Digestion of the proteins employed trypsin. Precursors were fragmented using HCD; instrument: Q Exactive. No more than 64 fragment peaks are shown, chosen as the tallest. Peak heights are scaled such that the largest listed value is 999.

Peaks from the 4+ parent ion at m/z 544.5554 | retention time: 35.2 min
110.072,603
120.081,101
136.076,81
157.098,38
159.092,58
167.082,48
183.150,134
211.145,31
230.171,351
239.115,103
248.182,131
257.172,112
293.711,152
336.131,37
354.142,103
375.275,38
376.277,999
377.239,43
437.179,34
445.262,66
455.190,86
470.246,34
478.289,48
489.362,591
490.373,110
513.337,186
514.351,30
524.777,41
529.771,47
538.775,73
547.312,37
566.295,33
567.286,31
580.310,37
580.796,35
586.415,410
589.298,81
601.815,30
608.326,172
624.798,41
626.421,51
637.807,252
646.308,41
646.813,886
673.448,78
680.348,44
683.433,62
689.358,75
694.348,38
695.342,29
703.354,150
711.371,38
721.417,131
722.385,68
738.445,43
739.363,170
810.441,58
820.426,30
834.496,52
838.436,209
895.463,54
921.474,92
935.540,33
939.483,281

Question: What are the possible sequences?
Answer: (+229.16)-FTC(+57.02)TVTHTDLPSPLK(+229.16)
How sure: 99%

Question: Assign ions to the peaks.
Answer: y1 at 376.28 | y2 at 489.36 | y3 at 586.42 | y3^2 at 293.71 | y4 at 673.45 | b1 at 377.24 | b2 at 478.29 | b4 at 739.36 | b5 at 838.44 | b6 at 939.48 | b7^2 at 538.78 | b8^2 at 589.30 | b9^2 at 646.81 | b10^2 at 703.35 | b5-18 at 820.43 | b6-18 at 921.47 | b7-18^2 at 529.77 | b9-18^2 at 637.81 | b10-18^2 at 694.35 | a4 at 711.37 | a5 at 810.44 | internal-LP-28 at 183.15 | internal-LP at 211.15 | internal-TH at 239.12 | internal-HTD-18 at 336.13 | internal-HTD at 354.14 | internal-THTD at 455.19 | imm(H) at 110.07 | imm(F) at 120.08 | tag ion at 230.17
Likely also present: (+229.16)-SQYLLTAIHK(+229.16), charge 3, m/z 544.67; its peaks: b2 at 445.26 | y2 at 513.34 | b3 at 608.33 | y3 at 626.42 | b5 at 834.50 | b6 at 935.54